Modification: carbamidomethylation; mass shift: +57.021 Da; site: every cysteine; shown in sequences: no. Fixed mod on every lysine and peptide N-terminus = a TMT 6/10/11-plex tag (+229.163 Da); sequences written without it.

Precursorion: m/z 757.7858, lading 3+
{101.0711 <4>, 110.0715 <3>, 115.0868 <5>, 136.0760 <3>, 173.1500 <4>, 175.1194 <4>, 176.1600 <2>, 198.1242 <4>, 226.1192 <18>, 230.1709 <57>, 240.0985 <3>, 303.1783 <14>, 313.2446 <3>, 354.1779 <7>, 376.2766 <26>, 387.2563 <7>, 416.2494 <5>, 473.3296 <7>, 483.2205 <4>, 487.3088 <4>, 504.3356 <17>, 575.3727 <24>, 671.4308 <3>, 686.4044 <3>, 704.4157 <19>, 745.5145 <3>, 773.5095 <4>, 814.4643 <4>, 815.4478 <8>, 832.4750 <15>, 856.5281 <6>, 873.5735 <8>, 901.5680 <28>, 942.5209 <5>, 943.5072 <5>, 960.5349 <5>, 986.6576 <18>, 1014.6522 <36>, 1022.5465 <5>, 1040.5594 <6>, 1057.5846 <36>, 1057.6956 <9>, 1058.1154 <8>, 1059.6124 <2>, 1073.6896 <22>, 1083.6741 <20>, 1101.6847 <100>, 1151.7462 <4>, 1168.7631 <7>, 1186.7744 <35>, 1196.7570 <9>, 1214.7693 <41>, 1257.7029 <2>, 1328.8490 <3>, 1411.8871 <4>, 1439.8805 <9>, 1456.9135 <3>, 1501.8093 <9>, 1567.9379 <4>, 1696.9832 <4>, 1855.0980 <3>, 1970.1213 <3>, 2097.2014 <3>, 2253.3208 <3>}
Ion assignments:
1101.6847: b5
230.1709: cleaved tag
1214.7693: b6
1014.6522: b4
1057.5846: y7
1186.7744: a6
901.5680: b3
376.2766: y1
575.3727: y3
1073.6896: a5
1083.6741: b5-H2O
704.4157: y4
986.6576: a4
226.1192: int. PQ
504.3356: y2
832.4750: y5
1196.7570: b6-H2O
1439.8805: b8
873.5735: a3
815.4478: y5-NH3
387.2563: b2²⁺
354.1779: int. PQQ
1040.5594: y7-NH3
416.2494: b1
943.5072: y6-NH3
960.5349: y6
942.5209: y6-H2O
487.3088: y2-NH3
198.1242: int. PQ-CO
1696.9832: b10
814.4643: y5-H2O
1567.9379: b9
483.2205: int. PQQE
1411.8871: a8
773.5095: b2
101.0711: immonium Q
745.5145: a2
686.4044: y4-H2O
1257.7029: y9
Top hit: WKQLSLPQQEAQK, near certain
Modified residues: only the fixed ones
Chemical formula: C95[13C]12H174N23[15N]3O27
Theoretical neutral mass: 2270.3355 Da
Precursor mass error: +0.0 ppm
Share of listed intensity explained: 84%
Backbone bonds with an ion: 12 of 12
Organism: Homo sapiens
Neutral mass: 2270.336 Da
Order not fixed by the main ion series: none

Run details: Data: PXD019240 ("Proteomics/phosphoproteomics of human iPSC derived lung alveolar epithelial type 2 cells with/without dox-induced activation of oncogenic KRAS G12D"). Organism: Homo sapiens. The proteins were cleaved with trypsin. These spectra were measured on Q Exactive HF-X. Processing: isotope clusters collapsed and converted to charge 1; other peaks left as measured.